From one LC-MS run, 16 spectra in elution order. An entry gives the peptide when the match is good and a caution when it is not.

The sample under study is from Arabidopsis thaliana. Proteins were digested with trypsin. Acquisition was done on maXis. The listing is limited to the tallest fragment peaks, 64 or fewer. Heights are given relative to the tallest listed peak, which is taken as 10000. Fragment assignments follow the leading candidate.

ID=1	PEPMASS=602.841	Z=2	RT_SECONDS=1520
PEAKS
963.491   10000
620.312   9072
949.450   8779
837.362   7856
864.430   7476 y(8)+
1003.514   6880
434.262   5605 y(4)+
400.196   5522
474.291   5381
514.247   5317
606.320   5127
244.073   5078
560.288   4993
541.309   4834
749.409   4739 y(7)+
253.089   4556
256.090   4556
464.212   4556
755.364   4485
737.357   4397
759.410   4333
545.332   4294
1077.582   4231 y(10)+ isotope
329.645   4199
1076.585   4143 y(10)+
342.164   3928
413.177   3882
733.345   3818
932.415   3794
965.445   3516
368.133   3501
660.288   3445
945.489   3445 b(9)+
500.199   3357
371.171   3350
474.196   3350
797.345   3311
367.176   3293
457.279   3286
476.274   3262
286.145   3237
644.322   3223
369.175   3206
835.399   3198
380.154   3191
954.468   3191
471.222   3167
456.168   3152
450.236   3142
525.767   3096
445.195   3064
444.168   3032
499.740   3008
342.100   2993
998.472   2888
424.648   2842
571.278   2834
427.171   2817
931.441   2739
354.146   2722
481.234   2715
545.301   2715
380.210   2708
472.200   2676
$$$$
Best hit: KLVDDTVSSIK
Certainty: highly likely

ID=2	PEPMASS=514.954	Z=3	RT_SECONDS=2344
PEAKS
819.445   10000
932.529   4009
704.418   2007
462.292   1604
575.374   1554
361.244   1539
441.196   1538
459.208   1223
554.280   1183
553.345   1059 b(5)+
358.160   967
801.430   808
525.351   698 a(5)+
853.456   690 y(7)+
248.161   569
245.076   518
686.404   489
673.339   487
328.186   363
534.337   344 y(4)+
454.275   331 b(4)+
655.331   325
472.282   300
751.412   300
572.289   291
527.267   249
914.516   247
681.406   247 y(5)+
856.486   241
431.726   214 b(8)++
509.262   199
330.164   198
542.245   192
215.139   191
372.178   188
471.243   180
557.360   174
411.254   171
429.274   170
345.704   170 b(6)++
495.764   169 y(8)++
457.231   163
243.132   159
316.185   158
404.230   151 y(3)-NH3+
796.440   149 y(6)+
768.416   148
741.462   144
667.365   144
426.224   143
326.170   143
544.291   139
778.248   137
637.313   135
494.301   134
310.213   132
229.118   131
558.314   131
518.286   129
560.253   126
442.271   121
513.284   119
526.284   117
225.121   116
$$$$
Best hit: RPSLVHGDFIFVR
Certainty: highly likely

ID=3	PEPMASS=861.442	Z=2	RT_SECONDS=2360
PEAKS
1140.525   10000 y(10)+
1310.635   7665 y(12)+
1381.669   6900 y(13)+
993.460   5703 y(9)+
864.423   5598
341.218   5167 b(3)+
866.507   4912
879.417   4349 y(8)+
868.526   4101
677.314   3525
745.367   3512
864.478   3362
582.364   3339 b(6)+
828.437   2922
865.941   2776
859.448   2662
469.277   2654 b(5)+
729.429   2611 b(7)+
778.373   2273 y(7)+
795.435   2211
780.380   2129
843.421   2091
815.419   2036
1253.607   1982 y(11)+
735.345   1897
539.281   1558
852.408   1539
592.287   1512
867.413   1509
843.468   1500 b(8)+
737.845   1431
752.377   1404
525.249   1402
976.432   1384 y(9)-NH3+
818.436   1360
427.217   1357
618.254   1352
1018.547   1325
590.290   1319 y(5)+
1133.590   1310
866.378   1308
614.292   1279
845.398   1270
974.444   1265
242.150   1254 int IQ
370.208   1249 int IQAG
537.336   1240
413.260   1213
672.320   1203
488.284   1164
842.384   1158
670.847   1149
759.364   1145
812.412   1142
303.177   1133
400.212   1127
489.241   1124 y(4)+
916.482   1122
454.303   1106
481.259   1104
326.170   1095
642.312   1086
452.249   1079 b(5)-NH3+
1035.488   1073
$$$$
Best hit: VIQAGLFNTTSTAQDR
Certainty: almost certain

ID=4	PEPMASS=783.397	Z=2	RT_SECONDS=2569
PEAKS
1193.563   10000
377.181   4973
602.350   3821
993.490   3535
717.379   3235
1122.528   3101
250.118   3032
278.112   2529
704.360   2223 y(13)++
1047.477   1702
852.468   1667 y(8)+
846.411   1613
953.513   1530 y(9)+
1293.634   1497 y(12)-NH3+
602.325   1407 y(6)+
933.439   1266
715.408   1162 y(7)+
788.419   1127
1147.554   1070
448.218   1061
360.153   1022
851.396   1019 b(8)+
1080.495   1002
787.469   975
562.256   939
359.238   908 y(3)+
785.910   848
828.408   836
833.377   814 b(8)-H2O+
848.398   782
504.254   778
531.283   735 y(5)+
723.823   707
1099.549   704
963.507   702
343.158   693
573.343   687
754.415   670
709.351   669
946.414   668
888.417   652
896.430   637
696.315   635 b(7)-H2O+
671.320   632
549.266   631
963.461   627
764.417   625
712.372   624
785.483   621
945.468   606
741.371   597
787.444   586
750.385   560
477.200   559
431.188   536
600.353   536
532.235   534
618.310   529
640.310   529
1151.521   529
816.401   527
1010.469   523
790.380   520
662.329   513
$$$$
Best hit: ASPDELTHIAGDLAR
Certainty: almost certain

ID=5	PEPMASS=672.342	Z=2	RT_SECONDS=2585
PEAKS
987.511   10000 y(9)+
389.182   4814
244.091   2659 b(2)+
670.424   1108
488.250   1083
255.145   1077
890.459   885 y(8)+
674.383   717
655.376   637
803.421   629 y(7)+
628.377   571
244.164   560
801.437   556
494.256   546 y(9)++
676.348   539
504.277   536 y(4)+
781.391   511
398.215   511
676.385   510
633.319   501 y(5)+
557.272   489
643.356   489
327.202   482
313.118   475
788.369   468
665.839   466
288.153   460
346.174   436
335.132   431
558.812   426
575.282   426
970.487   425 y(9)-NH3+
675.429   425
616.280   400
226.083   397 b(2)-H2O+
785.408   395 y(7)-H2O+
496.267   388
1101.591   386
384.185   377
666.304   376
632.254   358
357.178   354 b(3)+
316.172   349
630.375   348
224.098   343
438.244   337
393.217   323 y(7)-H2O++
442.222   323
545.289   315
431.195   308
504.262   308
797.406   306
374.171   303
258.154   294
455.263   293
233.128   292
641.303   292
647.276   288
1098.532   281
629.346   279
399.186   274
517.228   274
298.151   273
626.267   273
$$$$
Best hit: DQIPSGIESLER
Certainty: almost certain

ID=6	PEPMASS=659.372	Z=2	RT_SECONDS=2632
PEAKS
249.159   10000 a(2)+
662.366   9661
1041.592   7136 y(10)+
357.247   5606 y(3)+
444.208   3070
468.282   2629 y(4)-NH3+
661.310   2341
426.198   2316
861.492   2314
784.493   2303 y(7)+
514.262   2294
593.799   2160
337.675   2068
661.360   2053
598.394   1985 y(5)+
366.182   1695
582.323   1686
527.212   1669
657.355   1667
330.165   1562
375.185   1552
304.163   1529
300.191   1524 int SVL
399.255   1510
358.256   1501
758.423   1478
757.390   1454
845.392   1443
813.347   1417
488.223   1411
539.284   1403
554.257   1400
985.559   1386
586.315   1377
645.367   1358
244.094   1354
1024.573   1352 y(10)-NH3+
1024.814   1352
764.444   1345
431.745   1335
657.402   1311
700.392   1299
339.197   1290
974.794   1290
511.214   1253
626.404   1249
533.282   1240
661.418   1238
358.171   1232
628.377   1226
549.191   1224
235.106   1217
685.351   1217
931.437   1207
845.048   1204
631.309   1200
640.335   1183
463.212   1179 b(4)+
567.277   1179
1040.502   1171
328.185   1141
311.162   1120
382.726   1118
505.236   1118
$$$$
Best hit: YIGEASVLQPLK
Certainty: highly likely

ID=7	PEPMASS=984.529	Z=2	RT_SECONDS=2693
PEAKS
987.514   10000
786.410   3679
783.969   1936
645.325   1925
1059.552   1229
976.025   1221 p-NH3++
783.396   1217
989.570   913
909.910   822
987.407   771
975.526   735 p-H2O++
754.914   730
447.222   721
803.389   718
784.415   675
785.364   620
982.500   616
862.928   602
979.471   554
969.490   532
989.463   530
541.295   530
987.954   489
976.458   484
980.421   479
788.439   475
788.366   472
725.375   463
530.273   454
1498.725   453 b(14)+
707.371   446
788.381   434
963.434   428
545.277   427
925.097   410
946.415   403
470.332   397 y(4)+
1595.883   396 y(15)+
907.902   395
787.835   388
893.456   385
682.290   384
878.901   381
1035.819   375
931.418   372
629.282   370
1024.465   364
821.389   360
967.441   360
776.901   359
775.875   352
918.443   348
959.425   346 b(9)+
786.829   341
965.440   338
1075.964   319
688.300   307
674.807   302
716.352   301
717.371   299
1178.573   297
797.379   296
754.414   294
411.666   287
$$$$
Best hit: EDKPETGTTPIITDPLLK
Certainty: about even
Competing matches: HADQVRGLSLREIGGGFR (less likely)

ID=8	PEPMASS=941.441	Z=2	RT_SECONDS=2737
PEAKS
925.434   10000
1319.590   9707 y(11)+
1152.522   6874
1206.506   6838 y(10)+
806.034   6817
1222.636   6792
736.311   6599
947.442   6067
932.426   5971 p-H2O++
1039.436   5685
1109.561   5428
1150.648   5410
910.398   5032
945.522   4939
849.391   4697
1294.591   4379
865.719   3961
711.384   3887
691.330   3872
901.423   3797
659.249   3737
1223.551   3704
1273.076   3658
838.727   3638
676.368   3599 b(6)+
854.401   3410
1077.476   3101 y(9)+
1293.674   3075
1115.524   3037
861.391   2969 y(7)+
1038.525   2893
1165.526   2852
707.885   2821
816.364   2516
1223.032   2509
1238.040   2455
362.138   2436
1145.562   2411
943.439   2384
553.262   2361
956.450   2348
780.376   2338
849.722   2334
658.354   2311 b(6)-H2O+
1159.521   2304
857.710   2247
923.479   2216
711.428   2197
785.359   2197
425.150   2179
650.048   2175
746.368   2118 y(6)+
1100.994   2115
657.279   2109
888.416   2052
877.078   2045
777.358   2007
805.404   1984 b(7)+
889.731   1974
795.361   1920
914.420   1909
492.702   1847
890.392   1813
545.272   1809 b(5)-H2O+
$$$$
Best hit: FTNSLLEDTDLNEDQK
Certainty: highly likely
Likely co-fragmented peptide: YGGM(ox)YALALAYSGTANNK [z=2] - b(4)+ at 425.150 | b(6)+ at 659.249 | y(7)+ at 691.330 | y(8)+ at 854.401 | y(9)+ at 925.434 | b(9)+ at 956.450 | y(11)+ at 1109.561 | y(12)+ at 1222.636 | y(13)+ at 1293.674

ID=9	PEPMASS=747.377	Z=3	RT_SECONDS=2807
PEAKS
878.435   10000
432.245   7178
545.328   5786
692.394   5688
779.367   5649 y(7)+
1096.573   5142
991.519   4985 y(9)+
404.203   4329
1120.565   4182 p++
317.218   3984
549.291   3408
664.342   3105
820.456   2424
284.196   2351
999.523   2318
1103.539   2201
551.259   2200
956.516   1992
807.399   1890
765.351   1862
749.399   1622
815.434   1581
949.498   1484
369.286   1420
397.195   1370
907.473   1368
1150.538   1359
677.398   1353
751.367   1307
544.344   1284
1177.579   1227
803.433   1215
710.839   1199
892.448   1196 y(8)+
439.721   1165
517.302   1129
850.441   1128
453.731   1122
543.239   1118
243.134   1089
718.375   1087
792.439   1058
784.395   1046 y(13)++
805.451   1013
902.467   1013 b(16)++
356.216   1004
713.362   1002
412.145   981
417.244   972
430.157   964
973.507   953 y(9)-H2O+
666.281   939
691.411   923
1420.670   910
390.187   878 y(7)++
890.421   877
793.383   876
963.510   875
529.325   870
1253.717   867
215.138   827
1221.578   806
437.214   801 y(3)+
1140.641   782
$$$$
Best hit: GMEILEFSRWVLSASPFDR
Certainty: highly likely

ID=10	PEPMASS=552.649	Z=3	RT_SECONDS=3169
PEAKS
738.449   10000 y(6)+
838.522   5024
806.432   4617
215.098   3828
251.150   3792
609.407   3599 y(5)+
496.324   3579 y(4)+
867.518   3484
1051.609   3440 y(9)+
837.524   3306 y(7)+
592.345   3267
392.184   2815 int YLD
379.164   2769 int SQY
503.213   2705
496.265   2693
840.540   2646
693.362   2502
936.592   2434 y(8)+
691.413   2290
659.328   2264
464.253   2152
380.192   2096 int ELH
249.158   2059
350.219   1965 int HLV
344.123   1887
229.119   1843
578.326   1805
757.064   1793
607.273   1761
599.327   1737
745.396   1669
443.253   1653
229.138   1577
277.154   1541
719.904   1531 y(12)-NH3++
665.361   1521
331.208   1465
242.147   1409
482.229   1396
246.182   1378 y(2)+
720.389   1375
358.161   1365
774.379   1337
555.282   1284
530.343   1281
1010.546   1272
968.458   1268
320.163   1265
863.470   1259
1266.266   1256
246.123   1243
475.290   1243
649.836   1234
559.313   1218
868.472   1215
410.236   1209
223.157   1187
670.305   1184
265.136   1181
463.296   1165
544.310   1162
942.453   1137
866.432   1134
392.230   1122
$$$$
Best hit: LSQYLDVVELHLVK
Certainty: almost certain

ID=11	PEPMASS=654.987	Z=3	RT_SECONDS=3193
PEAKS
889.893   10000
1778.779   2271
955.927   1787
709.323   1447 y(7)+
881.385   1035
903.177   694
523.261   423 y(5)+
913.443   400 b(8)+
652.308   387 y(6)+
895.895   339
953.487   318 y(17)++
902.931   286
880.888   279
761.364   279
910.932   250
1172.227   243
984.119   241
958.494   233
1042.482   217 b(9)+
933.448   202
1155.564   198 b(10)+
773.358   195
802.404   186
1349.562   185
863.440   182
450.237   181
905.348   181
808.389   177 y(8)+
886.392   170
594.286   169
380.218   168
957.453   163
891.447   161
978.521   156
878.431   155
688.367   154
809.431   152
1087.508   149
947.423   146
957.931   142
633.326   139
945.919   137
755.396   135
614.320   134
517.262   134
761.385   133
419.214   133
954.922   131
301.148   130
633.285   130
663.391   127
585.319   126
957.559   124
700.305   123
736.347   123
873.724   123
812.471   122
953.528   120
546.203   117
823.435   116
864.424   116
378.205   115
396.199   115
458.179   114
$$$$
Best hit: GVEDYHVIELVGEGSFGR
Certainty: highly likely

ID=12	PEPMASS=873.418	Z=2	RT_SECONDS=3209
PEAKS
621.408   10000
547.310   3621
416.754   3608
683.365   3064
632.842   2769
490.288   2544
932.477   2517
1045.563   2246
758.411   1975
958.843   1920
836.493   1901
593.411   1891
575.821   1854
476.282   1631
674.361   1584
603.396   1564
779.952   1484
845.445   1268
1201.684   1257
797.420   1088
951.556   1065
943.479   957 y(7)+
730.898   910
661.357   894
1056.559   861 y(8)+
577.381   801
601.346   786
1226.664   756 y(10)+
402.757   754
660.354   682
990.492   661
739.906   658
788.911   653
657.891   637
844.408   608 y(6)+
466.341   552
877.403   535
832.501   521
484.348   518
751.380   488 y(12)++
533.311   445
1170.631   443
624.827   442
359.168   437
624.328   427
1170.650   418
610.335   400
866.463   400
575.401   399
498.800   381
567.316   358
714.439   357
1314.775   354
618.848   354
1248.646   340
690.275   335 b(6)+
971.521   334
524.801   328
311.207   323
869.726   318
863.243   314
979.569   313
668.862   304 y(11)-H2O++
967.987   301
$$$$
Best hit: DEM(ox)QGIIVYEYELK
Certainty: highly likely

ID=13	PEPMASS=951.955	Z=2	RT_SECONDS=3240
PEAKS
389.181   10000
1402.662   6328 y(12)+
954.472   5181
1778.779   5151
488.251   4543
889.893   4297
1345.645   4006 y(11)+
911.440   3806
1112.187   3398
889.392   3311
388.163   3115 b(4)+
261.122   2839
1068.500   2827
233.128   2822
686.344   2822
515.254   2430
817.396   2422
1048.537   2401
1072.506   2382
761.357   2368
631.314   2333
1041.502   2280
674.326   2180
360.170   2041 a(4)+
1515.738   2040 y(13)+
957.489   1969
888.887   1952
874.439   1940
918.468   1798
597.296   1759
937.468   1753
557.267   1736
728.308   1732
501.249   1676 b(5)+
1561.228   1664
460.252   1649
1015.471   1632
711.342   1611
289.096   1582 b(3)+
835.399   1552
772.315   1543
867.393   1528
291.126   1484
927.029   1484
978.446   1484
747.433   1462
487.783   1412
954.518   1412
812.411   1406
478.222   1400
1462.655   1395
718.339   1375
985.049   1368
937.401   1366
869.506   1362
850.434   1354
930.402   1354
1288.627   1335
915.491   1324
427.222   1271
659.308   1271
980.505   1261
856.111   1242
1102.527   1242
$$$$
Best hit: C(cam)GAVLGPFFQNSYSEVK
Certainty: highly likely

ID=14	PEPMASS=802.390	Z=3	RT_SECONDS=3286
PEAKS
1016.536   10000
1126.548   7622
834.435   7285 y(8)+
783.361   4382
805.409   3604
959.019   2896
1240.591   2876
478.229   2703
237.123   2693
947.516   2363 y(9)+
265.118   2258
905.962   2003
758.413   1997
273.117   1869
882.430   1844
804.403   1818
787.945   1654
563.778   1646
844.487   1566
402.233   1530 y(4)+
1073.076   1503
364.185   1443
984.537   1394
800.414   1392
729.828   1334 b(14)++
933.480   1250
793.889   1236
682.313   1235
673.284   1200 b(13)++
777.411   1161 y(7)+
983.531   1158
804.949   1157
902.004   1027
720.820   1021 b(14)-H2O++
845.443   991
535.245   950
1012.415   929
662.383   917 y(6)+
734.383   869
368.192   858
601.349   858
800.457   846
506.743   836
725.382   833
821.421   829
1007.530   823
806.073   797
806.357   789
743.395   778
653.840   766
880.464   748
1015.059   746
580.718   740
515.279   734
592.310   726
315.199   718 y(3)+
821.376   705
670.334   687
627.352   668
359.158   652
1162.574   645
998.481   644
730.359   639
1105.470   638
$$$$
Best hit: SASVSHAPQDSYDLLGDFISPAK
Certainty: highly likely

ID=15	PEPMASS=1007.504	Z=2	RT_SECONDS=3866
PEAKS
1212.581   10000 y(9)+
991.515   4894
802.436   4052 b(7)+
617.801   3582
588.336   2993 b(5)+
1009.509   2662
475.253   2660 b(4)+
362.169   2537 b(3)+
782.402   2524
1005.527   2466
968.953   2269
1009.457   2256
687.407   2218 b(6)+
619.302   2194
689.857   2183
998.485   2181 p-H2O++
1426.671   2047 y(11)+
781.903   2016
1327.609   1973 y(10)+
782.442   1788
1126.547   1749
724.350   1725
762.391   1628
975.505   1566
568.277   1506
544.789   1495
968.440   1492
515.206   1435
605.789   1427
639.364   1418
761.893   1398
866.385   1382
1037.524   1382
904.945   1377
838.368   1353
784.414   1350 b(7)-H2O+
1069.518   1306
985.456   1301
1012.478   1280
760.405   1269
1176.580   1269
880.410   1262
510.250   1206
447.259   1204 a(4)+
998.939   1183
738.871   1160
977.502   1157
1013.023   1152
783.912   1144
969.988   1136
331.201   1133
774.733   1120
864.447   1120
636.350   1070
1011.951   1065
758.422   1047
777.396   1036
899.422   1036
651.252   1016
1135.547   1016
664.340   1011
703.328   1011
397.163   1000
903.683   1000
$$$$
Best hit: FDVILVDPPWEEYVHR
Certainty: highly likely

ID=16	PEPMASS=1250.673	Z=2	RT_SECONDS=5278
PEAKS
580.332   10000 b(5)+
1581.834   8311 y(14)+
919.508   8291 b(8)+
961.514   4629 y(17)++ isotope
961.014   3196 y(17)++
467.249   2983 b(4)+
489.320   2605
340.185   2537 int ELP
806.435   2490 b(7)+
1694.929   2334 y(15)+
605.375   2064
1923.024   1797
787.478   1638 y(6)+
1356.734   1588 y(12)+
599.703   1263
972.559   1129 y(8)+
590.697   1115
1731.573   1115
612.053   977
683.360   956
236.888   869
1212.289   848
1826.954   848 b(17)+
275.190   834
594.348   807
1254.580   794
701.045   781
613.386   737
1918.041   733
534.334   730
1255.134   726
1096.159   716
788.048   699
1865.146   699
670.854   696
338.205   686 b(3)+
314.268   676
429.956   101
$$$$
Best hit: (pyro)-QLIELPELPQPESAGQLWLTVR
Certainty: highly likely